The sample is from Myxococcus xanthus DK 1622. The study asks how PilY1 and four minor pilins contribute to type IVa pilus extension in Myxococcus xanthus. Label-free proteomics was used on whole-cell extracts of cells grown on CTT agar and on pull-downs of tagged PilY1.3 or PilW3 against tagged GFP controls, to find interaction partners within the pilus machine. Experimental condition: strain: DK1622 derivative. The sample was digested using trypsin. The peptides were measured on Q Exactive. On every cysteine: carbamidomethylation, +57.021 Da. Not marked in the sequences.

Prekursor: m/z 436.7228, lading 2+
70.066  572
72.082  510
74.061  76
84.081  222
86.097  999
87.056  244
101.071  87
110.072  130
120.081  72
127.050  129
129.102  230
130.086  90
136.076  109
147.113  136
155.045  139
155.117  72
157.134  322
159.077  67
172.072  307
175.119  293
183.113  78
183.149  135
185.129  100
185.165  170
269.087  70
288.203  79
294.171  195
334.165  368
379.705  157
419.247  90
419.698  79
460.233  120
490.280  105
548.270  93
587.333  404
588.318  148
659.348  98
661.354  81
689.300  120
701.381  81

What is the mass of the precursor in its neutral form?
It is 871.431 Da, since (m/z − 1.00728) × 2 gives that value.

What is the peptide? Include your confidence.
GNNPAMLR, probability 99%

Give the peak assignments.
175.119,y1
288.203,y2
419.247,y3
490.280,y4
587.333,y5
294.171,y5^2
701.381,y6
172.072,b2
155.045,b2-NH3
269.087,b3-NH3
70.066,P immonium
86.097,L/I immonium
87.056,N immonium